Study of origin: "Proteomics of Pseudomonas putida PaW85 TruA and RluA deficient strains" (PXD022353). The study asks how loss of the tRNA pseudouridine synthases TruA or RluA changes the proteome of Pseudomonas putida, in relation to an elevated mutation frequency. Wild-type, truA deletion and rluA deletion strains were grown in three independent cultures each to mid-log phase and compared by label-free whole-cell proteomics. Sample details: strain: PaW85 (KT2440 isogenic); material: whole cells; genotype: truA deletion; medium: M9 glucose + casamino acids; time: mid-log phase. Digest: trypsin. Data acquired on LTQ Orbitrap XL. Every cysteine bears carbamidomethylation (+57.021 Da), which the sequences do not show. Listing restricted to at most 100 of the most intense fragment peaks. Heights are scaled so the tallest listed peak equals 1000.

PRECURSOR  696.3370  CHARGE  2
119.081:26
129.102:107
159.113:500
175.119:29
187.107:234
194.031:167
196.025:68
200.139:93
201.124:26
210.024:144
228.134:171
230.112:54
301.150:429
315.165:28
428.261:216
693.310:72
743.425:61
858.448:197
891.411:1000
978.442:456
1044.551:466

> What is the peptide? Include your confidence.
SVNLSPTPCFNR [0.99]

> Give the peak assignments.
* 891.411 = y7
* 159.113 = a2
* 978.442 = y8
* 301.150 = b3
* 187.107 = b2
* 228.134 = NL internal
* 200.139 = NL-CO internal
* 693.310 = y5
* 175.119 = y1
* 315.165 = NLS internal
* 201.124 = LS internal